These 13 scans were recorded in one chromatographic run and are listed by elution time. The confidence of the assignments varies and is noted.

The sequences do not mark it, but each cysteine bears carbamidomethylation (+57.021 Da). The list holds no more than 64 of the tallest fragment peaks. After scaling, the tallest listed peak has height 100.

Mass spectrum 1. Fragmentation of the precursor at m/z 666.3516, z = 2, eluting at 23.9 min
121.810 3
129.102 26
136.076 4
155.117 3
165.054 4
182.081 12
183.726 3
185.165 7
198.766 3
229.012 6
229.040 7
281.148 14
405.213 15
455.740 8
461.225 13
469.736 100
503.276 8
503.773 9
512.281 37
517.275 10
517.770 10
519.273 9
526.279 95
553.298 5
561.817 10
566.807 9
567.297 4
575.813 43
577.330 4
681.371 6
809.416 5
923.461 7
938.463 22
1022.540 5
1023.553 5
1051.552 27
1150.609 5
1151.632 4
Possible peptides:
* KAKTDHGAEIVY - probable, 90%
Neutral mass: 1330.689 Da | Order taken from the database: K1-H6, G7-A8
Fragment assignments:
| m/z | ion |
|---|---|
| 136.076 | imm Y |
| 182.081 | y1 |
| 281.148 | y2 |
| 405.213 | b8++ |
| 461.225 | b9-NH3++ |
| 469.736 | b9++ |
| 517.275 | b10-H2O++ |
| 517.770 | b10-NH3++ |
| 526.279 | b10++ |
| 566.807 | b11-H2O++ |
| 567.297 | b11-NH3++ |
| 575.813 | b11++ |
| 681.371 | b6 |
| 809.416 | b8 |
| 938.463 | b9 |
| 1023.553 | a10 |
| 1051.552 | b10 |
| 1150.609 | b11 |

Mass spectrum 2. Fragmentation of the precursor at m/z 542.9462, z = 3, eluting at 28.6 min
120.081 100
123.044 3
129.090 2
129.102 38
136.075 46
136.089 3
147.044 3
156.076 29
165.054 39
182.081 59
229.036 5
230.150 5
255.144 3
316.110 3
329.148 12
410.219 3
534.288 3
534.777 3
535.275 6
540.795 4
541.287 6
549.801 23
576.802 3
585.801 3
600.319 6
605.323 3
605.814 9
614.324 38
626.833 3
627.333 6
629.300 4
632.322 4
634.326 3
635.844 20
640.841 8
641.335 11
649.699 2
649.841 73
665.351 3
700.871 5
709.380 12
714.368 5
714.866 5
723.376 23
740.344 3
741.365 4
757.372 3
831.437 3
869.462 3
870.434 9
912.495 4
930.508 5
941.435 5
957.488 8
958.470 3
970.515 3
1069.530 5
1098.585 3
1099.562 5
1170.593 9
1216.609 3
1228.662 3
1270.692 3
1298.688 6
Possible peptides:
* KTKANNRVADEAFY - probable, 90%
Neutral mass: 1625.817 Da | Order taken from the database: K1-T2, K3-D10
Fragment assignments:
| m/z | ion |
|---|---|
| 120.081 | imm F |
| 136.075 | imm Y |
| 182.081 | y1 |
| 230.150 | b2 |
| 329.148 | y2 |
| 540.795 | b10-H2O++ |
| 541.287 | b10-NH3++ |
| 549.801 | b10++ |
| 605.323 | b11-H2O++ |
| 605.814 | b11-NH3++ |
| 614.324 | b11++ |
| 640.841 | b12-H2O++ |
| 641.335 | b12-NH3++ |
| 649.841 | b12++ |
| 714.368 | b13-H2O++ |
| 714.866 | b13-NH3++ |
| 723.376 | b13++ |
| 1098.585 | b10 |
| 1298.688 | b12 |

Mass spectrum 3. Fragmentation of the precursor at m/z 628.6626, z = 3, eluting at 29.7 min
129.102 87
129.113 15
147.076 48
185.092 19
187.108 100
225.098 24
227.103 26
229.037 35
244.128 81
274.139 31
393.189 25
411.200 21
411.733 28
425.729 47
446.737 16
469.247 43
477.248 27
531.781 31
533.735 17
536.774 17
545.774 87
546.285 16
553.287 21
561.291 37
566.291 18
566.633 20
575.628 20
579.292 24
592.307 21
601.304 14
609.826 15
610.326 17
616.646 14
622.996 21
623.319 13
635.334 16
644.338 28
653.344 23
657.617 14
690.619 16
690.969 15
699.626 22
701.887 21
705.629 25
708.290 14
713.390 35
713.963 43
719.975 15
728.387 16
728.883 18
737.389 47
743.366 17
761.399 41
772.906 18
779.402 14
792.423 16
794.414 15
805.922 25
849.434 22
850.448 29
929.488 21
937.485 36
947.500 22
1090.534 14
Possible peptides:
* KSQQQLHSPALSPAHSPA - confident, 99%
Neutral mass: 1882.966 Da | Order taken from the database: K1-L6, P9-A10, P17-A18
Fragment assignments:
| m/z | ion |
|---|---|
| 185.092 | internal SP |
| 187.108 | y2 |
| 225.098 | internal HS |
| 274.139 | y3 |
| 393.189 | y4-H2O |
| 411.200 | y4 |
| 425.729 | b7++ |
| 469.247 | b8++ |
| 553.287 | b10++ |
| 579.292 | y6 |
| 609.826 | b11++ |
| 610.326 | b11++ M+1 |
| 622.996 | precursor-NH3+++ |
| 644.338 | b12-H2O++ |
| 653.344 | b12++ |
| 701.887 | b13++ |
| 713.390 | b6 |
| 728.387 | b14-H2O++ |
| 728.883 | b14-NH3++ |
| 737.389 | b14++ |
| 761.399 | y8-H2O |
| 779.402 | y8 |
| 805.922 | b15++ |
| 849.434 | b16++ |
| 850.448 | b7 |
| 929.488 | y10-H2O |
| 937.485 | b8 |
| 947.500 | y10 |

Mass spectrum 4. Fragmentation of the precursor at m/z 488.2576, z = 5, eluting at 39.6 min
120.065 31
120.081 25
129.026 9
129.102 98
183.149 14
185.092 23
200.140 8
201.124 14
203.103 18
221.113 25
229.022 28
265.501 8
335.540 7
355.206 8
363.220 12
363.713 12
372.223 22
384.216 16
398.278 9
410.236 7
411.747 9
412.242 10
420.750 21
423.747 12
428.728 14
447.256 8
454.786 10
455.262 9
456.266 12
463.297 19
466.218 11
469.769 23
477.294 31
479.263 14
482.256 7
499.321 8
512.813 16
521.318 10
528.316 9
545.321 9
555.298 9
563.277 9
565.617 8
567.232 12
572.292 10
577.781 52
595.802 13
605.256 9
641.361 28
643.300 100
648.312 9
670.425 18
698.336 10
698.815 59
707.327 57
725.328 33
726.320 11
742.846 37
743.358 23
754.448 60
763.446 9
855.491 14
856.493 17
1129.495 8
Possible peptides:
* KGQLTKSPLAQMEEERREHVA - probable, 90%
Neutral mass: 2436.252 Da | Order taken from the database: K1-T5, K6-S7, R16-A21
Fragment assignments:
| m/z | ion |
|---|---|
| 363.220 | b7-H2O++ |
| 363.713 | b7-NH3++ |
| 372.223 | b7++ |
| 384.216 | y6++ |
| 410.236 | b4-NH3 |
| 411.747 | b8-H2O++ |
| 412.242 | b8-NH3++ |
| 420.750 | b8++ |
| 477.294 | b9++ |
| 512.813 | b10++ |
| 528.316 | b5 |
| 565.617 | y14+++ |
| 577.781 | y9++ |
| 643.300 | y10++ |
| 698.336 | y11-H2O++ |
| 698.815 | y11-NH3++ |
| 707.327 | y11++ |
| 742.846 | y12++ |

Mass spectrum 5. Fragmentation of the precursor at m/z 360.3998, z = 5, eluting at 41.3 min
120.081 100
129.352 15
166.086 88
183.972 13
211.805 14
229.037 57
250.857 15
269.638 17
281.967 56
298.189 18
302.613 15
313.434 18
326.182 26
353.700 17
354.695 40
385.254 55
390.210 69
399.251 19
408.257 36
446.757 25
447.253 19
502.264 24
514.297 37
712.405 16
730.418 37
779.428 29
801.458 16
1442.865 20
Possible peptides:
* KHQALQAEIAGHEPRI - probable, 90%
Neutral mass: 1796.963 Da | Order taken from the database: K1-Q6, A7-E8, P14-I16
Fragment assignments:
| m/z | ion |
|---|---|
| 326.182 | y5++ |
| 353.700 | b6++ |
| 354.695 | y6++ |
| 385.254 | y3 |
| 390.210 | y7++ |
| 446.757 | y8++ |
| 447.253 | b4-H2O |
| 502.264 | y9-H2O++ |
| 514.297 | y4 |
| 779.428 | y7 |

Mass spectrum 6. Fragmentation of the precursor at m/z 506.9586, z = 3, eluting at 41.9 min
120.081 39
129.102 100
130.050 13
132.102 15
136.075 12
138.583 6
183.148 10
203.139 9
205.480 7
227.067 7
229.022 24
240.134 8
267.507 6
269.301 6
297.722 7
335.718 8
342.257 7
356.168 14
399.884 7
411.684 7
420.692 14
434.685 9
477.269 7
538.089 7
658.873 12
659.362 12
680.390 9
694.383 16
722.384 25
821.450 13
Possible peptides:
* KKQEALVARYEAL - probable, 90%
Neutral mass: 1517.854 Da | Order taken from the database: Q3-L6, A8-E11
Fragment assignments:
| m/z | ion |
|---|---|
| 129.102 | b2++ |
| 132.102 | y1 |
| 136.075 | imm Y |
| 203.139 | y2 |
| 658.873 | b11++ |
| 694.383 | b12++ |
| 722.384 | y6 |
| 821.450 | y7 |

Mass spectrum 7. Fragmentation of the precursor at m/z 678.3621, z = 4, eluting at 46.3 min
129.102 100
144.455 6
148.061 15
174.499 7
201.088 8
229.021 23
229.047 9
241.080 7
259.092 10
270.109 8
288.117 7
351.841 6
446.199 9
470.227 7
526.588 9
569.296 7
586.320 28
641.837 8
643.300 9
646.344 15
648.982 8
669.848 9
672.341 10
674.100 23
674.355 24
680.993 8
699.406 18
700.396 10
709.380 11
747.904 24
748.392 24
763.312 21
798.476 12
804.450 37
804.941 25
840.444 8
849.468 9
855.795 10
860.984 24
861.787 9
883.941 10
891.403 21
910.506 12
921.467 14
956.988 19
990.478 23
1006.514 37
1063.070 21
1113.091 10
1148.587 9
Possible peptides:
* KAESAVIVANPREEIIVKNKDEEE - probable, 90%
Neutral mass: 2709.419 Da | Order taken from the database: A2-V6, N10-E14, N19-E23
Fragment assignments:
| m/z | ion |
|---|---|
| 148.061 | y1 |
| 201.088 | internal AE |
| 259.092 | y2-H2O |
| 270.109 | internal AES-H2O |
| 288.117 | internal AES |
| 446.199 | y7++ |
| 470.227 | b5-NH3 |
| 569.296 | b6-NH3 |
| 586.320 | b6 |
| 646.344 | y23++++ |
| 674.100 | precursor-NH3++++ |
| 674.355 | precursor-NH3++++ M+1 |
| 699.406 | b7 |
| 747.904 | b14++ |
| 763.312 | y6 |
| 798.476 | b8 |
| 804.450 | b15++ |
| 860.984 | b16++ |
| 891.403 | y7 |
| 910.506 | b17++ |
| 921.467 | y15++ |
| 956.988 | y16++ |
| 990.478 | y8 |
| 1006.514 | y17++ |
| 1063.070 | y18++ |

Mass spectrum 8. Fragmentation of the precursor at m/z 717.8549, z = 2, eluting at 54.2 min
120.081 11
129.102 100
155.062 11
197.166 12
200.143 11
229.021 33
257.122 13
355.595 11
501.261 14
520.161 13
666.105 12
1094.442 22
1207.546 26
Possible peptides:
* KVLSLNFSECHT - probable, 90%
Neutral mass: 1433.695 Da | Order taken from the database: K1-V2, S4-C10, H11-T12
Fragment assignments:
| m/z | ion |
|---|---|
| 120.081 | imm F |
| 257.122 | y2 |
| 501.261 | b9-NH3++ |
| 1094.442 | y9 |
| 1207.546 | y10 |

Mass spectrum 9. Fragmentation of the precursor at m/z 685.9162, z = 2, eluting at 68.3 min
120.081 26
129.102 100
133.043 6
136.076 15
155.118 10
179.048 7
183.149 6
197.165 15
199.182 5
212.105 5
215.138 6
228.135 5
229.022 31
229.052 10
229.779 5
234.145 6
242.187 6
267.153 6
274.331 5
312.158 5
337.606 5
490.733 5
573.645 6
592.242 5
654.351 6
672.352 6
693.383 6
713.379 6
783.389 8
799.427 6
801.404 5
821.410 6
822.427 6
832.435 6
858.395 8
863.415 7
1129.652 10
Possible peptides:
* KILAIELENLKS - probable, 90%
Neutral mass: 1369.818 Da | Order taken from the database: K1-I2, L3-I5, E6-L10, K11-S12
Fragment assignments:
| m/z | ion |
|---|---|
| 234.145 | y2 |
| 242.187 | b2 |
| 832.435 | y7 |
| 1129.652 | y10 |

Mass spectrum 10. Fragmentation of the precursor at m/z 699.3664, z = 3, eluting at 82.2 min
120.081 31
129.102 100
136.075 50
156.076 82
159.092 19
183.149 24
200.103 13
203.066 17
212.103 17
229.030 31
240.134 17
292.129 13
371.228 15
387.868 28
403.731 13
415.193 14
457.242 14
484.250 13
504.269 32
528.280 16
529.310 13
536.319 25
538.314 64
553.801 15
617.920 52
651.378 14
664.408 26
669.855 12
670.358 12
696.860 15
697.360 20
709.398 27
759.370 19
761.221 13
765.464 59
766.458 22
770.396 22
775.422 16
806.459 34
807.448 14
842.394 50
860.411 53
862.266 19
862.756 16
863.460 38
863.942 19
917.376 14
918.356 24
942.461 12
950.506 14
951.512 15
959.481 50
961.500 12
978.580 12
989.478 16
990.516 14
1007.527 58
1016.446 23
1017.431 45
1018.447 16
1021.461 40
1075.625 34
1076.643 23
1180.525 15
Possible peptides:
* KELWFSDDPNVTKTLRF - confident, 99%
Neutral mass: 2095.077 Da | Order taken from the database: K1-L3, S6-D8, N10-V11, T14-F17
Fragment assignments:
| m/z | ion |
|---|---|
| 120.081 | imm F |
| 159.092 | imm W |
| 240.134 | b2-H2O |
| 371.228 | b3 |
| 529.310 | y9-H2O++ |
| 536.319 | y4 |
| 538.314 | y9++ |
| 664.408 | y5 |
| 696.860 | y12++ |
| 697.360 | y12++ M+1 |
| 765.464 | y6 |
| 770.396 | y13++ |
| 978.580 | y8 |
| 1021.461 | b8 |
| 1075.625 | y9 |

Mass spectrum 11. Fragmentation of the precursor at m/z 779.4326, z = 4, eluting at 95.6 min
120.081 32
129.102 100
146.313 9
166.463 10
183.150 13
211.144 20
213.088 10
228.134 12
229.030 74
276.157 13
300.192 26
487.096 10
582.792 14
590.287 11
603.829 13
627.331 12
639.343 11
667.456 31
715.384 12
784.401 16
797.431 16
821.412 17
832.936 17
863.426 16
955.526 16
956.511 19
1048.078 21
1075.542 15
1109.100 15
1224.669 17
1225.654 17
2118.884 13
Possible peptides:
* KGLIAAICAGPTALLAHEIGFGSKVTTHPLA - probable, 90%
Neutral mass: 3113.701 Da | Order taken from the database: K1-I7, C8-A9, P11-A13, H17-V25, T26-H28, P29-A31
Fragment assignments:
| m/z | ion |
|---|---|
| 120.081 | imm F |
| 300.192 | y3 |
| 603.829 | b13-H2O++ |
| 639.343 | y6 |
| 667.456 | b7 |
| 797.431 | y15++ |
| 832.936 | y16++ |
| 955.526 | b10 |
| 1109.100 | y22++ |
| 1224.669 | b13 |

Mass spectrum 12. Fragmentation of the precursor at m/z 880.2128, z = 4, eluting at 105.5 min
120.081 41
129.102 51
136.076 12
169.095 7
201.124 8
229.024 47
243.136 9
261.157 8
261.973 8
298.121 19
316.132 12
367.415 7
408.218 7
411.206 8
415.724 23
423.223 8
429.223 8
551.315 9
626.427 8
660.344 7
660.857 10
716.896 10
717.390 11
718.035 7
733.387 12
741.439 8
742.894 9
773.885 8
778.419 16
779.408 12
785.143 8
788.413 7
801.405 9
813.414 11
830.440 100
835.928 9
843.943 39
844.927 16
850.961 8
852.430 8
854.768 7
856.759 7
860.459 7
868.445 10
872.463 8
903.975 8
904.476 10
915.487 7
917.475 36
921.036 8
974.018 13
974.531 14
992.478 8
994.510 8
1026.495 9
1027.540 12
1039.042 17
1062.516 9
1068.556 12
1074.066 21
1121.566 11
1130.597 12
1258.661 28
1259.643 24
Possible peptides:
* KAVLTIDEKGTEAAGAMFLEAIPMSIPPEVKFN - probable, 90%
Neutral mass: 3516.822 Da | Order taken from the database: K1-I6, E8-G15, E20-A21, P23-I26, P28-V30, K31-N33
Fragment assignments:
| m/z | ion |
|---|---|
| 120.081 | imm F |
| 201.124 | internal SI |
| 243.136 | internal LE |
| 261.157 | internal FL |
| 298.121 | internal PMS-H2O |
| 316.132 | internal PMS |
| 408.218 | y3 |
| 415.724 | y7++ |
| 423.223 | internal PPEV |
| 551.315 | internal PPEVK |
| 626.427 | b6 |
| 733.387 | y6 |
| 741.439 | b7 |
| 742.894 | b15++ |
| 778.419 | b16++ |
| 813.414 | y7-NH3 |
| 830.440 | y7 |
| 843.943 | b17++ |
| 917.475 | b18++ |
| 974.018 | b19++ |
| 1074.066 | b21++ |
| 1130.597 | b22++ |
| 1258.661 | y11 |

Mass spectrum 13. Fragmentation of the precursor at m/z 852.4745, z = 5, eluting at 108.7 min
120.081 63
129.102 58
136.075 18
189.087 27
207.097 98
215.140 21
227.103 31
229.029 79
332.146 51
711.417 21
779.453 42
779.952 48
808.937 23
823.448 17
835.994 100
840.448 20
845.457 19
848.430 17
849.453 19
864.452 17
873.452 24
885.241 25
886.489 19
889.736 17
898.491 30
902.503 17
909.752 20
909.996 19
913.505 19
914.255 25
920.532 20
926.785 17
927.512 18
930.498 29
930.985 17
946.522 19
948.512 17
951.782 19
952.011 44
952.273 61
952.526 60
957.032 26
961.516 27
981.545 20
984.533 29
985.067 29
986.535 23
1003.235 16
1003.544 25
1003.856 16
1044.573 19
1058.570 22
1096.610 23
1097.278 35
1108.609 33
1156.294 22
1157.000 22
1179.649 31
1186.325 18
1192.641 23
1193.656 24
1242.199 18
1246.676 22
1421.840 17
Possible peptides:
* KLLSHCLLVTLAAHLPAEFTPAVHASLDKFLASVSTVLTS - possible, 60%
Neutral mass: 4257.336 Da
Fragment assignments:
| m/z | ion |
|---|---|
| 120.081 | imm F |
| 189.087 | y2-H2O |
| 207.097 | y2 |
| 779.453 | b14++ |
| 779.952 | b14++ M+1 |
| 835.994 | b15++ |
| 864.452 | y9 |
| 1108.609 | b20++ |
| 1192.641 | b22++ |
| 1242.199 | b23++ |

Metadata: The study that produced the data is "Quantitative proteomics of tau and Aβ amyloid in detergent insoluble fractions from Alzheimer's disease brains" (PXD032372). Sample source (organism): Homo sapiens. Sample details: material: frontal cortex; clinical group: Alzheimer's disease. The peptides come from proteins digested with Lys-N. Instrument: Orbitrap Eclipse (fragmentation by HCD).